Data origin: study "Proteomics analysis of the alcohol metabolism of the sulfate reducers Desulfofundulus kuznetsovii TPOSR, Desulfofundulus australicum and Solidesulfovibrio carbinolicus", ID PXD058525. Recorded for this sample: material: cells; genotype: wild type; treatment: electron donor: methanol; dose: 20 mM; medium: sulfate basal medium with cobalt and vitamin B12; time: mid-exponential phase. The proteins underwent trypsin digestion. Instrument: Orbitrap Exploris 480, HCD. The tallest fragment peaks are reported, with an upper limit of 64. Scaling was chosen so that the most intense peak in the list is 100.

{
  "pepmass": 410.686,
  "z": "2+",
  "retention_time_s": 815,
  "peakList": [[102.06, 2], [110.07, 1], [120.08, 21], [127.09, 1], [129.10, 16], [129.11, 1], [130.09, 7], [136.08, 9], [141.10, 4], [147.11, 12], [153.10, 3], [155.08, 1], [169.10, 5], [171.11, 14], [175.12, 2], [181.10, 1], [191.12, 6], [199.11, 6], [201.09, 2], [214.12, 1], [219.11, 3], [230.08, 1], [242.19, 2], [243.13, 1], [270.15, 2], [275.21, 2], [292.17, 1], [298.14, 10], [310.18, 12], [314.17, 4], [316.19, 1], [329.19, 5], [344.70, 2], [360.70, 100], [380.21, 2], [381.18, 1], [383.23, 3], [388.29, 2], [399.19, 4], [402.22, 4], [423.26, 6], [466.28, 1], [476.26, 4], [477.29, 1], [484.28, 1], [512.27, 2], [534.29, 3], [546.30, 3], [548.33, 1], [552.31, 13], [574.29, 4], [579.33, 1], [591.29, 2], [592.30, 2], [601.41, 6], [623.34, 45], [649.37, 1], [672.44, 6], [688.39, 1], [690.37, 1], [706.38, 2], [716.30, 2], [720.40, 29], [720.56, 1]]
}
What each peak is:
m/z 175.12: y1
m/z 329.19: y3
m/z 476.26: y4
m/z 591.29: y5
m/z 230.08: b2
m/z 120.08: F immonium
m/z 129.11: R immonium
Proposed sequence: NDDFPGR (prob. 0.90)
Chemical formula: C34H49N11O13; Monoisotopic mass: 819.3511 Da; Matched intensity: 9%; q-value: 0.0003; Measured neutral mass: 819.357 Da; Stretches of unproven order: N1-D2, P5-G6